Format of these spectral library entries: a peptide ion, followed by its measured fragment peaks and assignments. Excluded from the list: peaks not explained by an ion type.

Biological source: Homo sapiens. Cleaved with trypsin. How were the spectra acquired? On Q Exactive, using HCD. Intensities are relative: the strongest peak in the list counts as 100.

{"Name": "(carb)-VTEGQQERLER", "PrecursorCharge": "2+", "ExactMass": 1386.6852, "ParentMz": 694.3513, "ms2": [[112.087, 1, "Imm-R-NH3"], [115.087, 3, "a1"], [143.081, 3, "b1"], [175.119, 14, "y1"], [226.118, 1, "b2-H2O"], [231.097, 1, "int TE"], [244.129, 2, "b2"], [304.160, 1, "y2"], [355.160, 1, "b3-H2O"], [417.247, 2, "y3"], [508.267, 12, "y8++"], [556.319, 1, "y4-NH3"], [573.350, 4, "y4"], [614.798, 2, "y10-NH3++"], [623.313, 3, "y10++"], [685.351, 4, "precursor-H2O++"], [685.835, 100, "precursor-NH3++"], [813.418, 2, "y6-NH3"], [998.501, 4, "y8-NH3"], [1196.550, 2, "b10-NH3"], [1213.583, 7, "b10"], [1228.592, 3, "y10-NH3"]]}
How sure: very likely

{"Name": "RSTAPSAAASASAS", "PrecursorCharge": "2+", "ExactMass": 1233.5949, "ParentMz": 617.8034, "ms2": [[159.076, 38, "y2-H2O"], [177.087, 10, "y2"], [246.108, 32, "y3-H2O"], [317.146, 11, "y4-H2O"], [336.174, 8, "b7++"], [371.696, 73, "b8++"], [407.214, 100, "b9++"], [416.226, 33, "b4"], [441.725, 92, "b10-H2O++"], [450.731, 53, "b10++"], [477.246, 66, "b11-H2O++"], [477.739, 8, "b11-NH3++"], [520.761, 58, "b12-H2O++"], [529.766, 10, "b12++"], [556.275, 9, "b13-H2O++"], [608.795, 10, "precursor-H2O++"], [671.347, 33, "b7"], [742.383, 60, "b8"], [813.420, 73, "b9"], [882.443, 24, "b10-H2O"], [900.453, 30, "b10"], [971.491, 55, "b11"], [1040.521, 11, "b12-H2O"], [1058.523, 13, "b12"]]}
How sure: near certain